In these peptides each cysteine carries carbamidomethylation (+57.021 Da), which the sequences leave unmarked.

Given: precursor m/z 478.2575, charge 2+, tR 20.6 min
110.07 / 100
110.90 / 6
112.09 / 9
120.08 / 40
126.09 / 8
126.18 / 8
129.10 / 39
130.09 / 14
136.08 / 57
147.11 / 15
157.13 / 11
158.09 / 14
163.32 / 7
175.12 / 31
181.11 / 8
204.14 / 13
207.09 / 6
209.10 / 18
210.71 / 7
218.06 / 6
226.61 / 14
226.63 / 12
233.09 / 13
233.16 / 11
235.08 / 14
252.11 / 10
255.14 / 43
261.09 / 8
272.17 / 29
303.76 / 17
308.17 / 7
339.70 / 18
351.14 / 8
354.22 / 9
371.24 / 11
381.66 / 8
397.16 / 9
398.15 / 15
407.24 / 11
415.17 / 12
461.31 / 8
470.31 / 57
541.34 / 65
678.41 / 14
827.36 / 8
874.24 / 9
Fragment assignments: {"y1": 175.12, "y2": 272.17, "y3": 371.24, "y4": 470.31, "y5": 541.34, "y6": 678.41, "y6++": 339.70, "b3": 415.17, "y1-NH3": 158.09, "y2-NH3": 255.14, "y3-NH3": 354.22, "b2-NH3": 261.09, "b3-H2O": 397.16, "b3-NH3": 398.15, "int HA": 209.10, "int NH": 252.11, "int HAV": 308.17, "imm. H": 110.07, "imm. R-NH3": 112.09, "imm. Y": 136.08}
Hits:
- YNHAVVPR [99%]
Molecular formula: C43H66N14O11
Precursor error: -3.2 ppm
Cleavages seen: 6 of 7
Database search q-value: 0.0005
Taxon: Drosophila melanogaster
Measured neutral mass: 954.500 Da
Residues the ladder does not order: Y1-N2

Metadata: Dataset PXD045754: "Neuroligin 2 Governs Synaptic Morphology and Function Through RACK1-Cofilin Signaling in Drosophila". Sample organism: Drosophila melanogaster. Proteins were proteolysed with trypsin. Spectra were recorded on Q Exactive using HCD fragmentation.